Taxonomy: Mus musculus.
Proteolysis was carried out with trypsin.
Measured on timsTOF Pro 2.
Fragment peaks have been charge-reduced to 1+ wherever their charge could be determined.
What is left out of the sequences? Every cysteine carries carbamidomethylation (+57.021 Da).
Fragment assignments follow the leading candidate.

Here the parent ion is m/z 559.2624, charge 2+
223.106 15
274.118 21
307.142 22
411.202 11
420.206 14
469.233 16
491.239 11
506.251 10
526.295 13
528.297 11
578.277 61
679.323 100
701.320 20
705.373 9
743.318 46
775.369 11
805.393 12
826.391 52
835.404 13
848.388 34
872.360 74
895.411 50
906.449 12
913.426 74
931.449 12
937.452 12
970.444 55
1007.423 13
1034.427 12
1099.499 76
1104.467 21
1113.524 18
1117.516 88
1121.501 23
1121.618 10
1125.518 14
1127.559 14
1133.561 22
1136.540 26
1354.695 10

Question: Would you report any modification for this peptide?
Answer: No.

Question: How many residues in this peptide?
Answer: 11 residues long.

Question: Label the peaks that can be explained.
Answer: y4 = 420.206 | y5 +A = 491.239 | y6 +S = 578.277 | y7 +T = 679.323 | y8 +F = 826.391 | y9 +S = 913.426 | y10 +G = 970.444 | y9-H2O = 895.411 | b3-H2O = 274.118 | prec = 1117.516

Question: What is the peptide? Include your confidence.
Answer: FGSFTSASADK (prob. 0.99)

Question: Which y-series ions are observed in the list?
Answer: y4, y5, y6, y7, y8, y9 and y10.

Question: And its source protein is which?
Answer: Anaphase-promoting complex subunit 4 (Anapc4, Q91W96), residues 620 to 630.